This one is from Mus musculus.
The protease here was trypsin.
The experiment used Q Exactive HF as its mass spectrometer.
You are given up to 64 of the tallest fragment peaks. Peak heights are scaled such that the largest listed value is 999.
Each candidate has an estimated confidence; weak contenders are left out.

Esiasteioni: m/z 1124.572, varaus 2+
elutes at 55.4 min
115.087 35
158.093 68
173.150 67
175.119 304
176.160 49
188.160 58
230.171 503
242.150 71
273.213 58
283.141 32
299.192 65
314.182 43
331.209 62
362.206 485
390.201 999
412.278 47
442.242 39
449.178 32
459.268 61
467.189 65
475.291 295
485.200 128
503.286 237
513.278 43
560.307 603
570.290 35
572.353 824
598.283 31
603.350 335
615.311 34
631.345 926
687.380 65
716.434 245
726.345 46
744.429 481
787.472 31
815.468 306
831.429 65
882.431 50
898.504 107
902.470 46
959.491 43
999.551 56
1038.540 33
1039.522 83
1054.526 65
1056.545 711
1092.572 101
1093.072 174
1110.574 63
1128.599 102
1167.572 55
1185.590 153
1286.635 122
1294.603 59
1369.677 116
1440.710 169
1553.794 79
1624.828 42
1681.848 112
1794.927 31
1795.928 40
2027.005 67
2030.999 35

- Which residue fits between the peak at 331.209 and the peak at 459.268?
  Here the gap is 128.059, a match for glutamine (Q) with its residue mass of 128.059.

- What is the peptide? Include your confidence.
  (+229.16)-C(+57.02)IGAIAM(+15.99)TEPGAGSDLQGVR
Match confidence: 0.99

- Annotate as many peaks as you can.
  158.093 = y1-NH3 | 175.119 = y1 | 230.171 = tag ion | 242.150 = internal LQ | 283.141 = internal PGAG | 314.182 = y3-NH3 | 331.209 = y3 | 362.206 = a1 | 390.201 = b1 | 442.242 = y4-NH3 | 459.268 = y4 | 475.291 = a2 | 485.200 = internal PGAGSD | 503.286 = b2 | 560.307 = b3 | 572.353 = y5 | 603.350 = a4 | 631.345 = b4 | 687.380 = y6 | 716.434 = a5 | 744.429 = b5 | 787.472 = a6 | 815.468 = b6 | 831.429 = y8 | 898.504 = b7-CH4SO | 902.470 = y9 | 959.491 = y10 | 999.551 = b8-CH4SO | 1038.540 = y11-H2O | 1039.522 = y11-NH3 | 1056.545 = y11 | 1092.572 = precursor-CH4SO 2+ | 1093.072 = precursor-CH4SO 2+ isotope | 1128.599 = b9-CH4SO | 1167.572 = y12-H2O | 1185.590 = y12 | 1286.635 = y13 | 1369.677 = y14-CH4SO | 1440.710 = y15-CH4SO | 1553.794 = y16-CH4SO | 1624.828 = y17-CH4SO | 1681.848 = y18-CH4SO | 1794.927 = y19-CH4SO | 1795.928 = y19-CH4SO isotope

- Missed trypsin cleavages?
  Missed cleavages: none.

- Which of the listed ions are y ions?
  y1, y3, y4, y5, y6, y8, y9, y10, y11, y12 and y13.

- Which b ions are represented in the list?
  b1, b2, b3, b4, b5 and b6.

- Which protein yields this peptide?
  Long-chain specific acyl-CoA dehydrogenase, mitochondrial (Acadl, P51174), residues 166 to 185.